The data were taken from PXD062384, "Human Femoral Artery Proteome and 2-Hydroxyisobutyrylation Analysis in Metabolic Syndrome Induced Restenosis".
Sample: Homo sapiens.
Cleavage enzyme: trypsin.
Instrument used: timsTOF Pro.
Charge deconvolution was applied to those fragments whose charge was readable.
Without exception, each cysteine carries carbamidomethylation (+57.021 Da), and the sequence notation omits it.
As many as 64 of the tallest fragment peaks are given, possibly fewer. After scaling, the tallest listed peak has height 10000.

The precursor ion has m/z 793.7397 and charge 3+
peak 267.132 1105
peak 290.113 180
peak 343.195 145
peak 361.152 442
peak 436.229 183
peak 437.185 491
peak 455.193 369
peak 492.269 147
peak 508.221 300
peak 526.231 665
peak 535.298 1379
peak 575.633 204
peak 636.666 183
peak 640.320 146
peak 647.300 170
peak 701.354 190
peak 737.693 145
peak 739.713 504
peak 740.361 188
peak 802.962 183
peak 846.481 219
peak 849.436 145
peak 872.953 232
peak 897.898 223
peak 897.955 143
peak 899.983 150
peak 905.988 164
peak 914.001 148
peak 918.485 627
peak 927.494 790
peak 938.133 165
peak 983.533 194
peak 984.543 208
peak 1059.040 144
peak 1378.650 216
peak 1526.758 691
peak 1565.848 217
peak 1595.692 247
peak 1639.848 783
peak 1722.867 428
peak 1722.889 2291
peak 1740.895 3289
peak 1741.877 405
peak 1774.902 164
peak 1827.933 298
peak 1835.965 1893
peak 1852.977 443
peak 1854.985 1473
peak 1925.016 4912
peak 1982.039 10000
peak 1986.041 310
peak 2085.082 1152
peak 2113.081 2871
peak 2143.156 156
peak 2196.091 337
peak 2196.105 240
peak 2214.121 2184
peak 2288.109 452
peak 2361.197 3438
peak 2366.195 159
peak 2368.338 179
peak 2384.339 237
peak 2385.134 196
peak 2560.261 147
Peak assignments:
1982.039: b19
1925.016: b18
1740.895: b16
2113.081: b20
1722.889: b16-H2O
2214.121: b21
1835.965: b17-H2O
535.298: b5
2085.082: a20
267.132: y2
927.494: b17++
1639.848: b15
1526.758: b14
526.231: y5
918.485: b17-H2O++
437.185: y4-H2O
361.152: int AGMT
455.193: y4
508.221: y5-H2O
2196.105: b21-H2O
846.481: b8
1378.650: y13-H2O
984.543: b9 iso1
983.533: b9
740.361: y7
436.229: b4
492.269: b9++
343.195: int TIAG
Peptide matches:
1) LGQHVPTLHPTSEELTIAGMTF (99%)
Formula: C106H167N27O33S; Calculated monoisotopic mass: 2378.1940 Da; Explained intensity: 75%; Bond coverage: 12 of 21; Peptide ends: one end was not made by the enzyme